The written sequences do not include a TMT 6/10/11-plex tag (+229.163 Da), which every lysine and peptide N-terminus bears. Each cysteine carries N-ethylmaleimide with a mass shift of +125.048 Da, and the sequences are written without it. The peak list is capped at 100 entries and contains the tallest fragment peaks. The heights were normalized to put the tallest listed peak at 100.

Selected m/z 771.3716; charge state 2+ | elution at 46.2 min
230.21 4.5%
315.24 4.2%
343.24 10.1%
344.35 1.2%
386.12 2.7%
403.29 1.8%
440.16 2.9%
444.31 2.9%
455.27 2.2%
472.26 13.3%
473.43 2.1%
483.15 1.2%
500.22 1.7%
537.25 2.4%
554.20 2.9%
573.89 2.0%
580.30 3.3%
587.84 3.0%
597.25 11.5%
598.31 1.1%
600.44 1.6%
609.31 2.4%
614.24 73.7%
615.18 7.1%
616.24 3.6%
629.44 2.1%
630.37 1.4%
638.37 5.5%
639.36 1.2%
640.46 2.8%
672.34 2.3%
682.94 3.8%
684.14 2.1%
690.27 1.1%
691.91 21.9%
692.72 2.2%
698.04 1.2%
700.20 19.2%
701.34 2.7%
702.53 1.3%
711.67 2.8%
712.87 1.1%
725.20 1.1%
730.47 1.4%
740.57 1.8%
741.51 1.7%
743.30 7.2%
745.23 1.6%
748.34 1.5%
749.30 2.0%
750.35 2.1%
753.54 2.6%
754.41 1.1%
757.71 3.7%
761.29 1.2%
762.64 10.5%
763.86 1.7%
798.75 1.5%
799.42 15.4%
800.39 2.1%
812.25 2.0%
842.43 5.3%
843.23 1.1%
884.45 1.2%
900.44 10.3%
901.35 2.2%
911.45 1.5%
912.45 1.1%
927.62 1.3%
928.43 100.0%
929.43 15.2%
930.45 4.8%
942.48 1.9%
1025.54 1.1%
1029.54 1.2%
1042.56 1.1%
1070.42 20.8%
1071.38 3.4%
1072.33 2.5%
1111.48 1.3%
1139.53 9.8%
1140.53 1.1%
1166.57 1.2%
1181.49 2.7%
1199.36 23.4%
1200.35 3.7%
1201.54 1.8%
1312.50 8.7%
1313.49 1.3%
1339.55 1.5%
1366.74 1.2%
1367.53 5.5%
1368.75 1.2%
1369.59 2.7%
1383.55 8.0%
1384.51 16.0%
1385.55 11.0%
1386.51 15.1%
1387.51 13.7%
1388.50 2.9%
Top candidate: LECVEPNCR (prob. 99%)
Formula: C62[13C]4H105N16[15N]O21S2
Monoisotopic mass: 1540.7217 Da
Mass error: +4.5 ppm
Share of listed intensity explained: 64%
Bonds covered: 7 of 8
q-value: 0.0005
Protein: Large ribosomal subunit protein eL42 (Rpl36a, P83882)
Location: 70-78
Organism: Mus musculus
Neutral mass: 1540.729 Da
Order taken from the database: P6-N7
Fragment assignments: b5 928.43, y4 614.24, y8 1199.36, y7 1070.42, b3 700.20, b4 799.42, b5 isotope 929.43, b2 472.26, y4-NH3 597.25, prec-H2O^2 762.64, a5 900.44, b1 343.24, b7 1139.53, y5 743.30, y4 isotope 615.18, b8 1367.53, y6 842.43, a1 315.24, y8 isotope 1200.35, y7 isotope 1071.38, a2 444.31, y8-H2O 1181.49, b3 isotope 701.34, y2-NH3 386.12, a3 672.34, b2-NH3 455.27, b2 isotope 473.43, b4 isotope 800.39, b7 isotope 1140.53, y4-NH3 isotope 598.31

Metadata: The sample is from Mus musculus. Digestion protease: trypsin. Instrument: LTQ Orbitrap Velos, CID. The fragment scans are low resolution (about ±0.5 m/z).